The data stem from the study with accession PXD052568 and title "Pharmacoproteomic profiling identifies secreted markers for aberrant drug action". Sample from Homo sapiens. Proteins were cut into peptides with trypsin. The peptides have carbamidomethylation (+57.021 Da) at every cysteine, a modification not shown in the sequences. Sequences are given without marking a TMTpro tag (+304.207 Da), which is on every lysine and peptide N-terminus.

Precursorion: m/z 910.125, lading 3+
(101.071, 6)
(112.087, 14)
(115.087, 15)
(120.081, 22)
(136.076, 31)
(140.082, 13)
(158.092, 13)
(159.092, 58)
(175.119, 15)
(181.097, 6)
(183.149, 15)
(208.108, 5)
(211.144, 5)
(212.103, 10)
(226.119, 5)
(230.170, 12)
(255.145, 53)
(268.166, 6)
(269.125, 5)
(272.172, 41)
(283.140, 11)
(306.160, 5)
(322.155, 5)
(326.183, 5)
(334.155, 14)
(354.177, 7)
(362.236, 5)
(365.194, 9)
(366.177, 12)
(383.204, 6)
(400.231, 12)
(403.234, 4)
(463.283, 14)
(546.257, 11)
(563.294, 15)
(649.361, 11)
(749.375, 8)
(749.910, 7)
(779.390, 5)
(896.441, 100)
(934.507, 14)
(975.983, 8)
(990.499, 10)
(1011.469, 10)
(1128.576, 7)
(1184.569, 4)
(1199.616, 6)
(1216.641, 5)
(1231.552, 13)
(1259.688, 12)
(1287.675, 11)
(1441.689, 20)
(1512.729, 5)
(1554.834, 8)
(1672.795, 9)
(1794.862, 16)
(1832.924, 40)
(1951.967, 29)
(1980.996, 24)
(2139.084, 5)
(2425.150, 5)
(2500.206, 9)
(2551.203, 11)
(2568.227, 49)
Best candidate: GTWERPGGAAPLGYDFWYQPR
ID confidence: secure, 99%
Modified residues: only the fixed ones; Theoretical neutral mass: 2727.3519 Da; Matched intensity: 74%; Bonds covered: 16 of 20; Protein's organism: Homo sapiens; Order taken from the database: P6-A9, P11-L12
Ion assignments: 175.119 (y1) | 272.172 (y2) | 400.231 (y3) | 563.294 (y4) | 749.375 (y5) | 896.441 (y6) | 1011.469 (y7) | 1231.552 (y9) | 1441.689 (y11) | 1512.729 (y12) | 1794.862 (y16) | 975.983 (y17^2) | 362.236 (b1) | 463.283 (b2) | 649.361 (b3) | 934.507 (b5) | 1216.641 (b9) | 1287.675 (b10) | 1554.834 (b13) | 1832.924 (b15) | 990.499 (b16^2) | 158.092 (y1-NH3) | 255.145 (y2-NH3) | 383.204 (y3-NH3) | 1128.576 (b8-NH3) | 1199.616 (b9-NH3) | 1259.688 (a10) | 183.149 (PL-CO internal) | 211.144 (PL internal) | 212.103 (PGG internal) | 226.119 (QP internal) | 268.166 (PLG internal) | 283.140 (PGGA internal) | 306.160 (FW-CO internal) | 334.155 (FW internal) | 354.177 (PGGAA internal) | 546.257 (PLGYD internal) | 101.071 (Imm-Q) | 112.087 (Imm-R-NH3) | 120.081 (Imm-F) | 136.076 (Imm-Y) | 159.092 (Imm-W)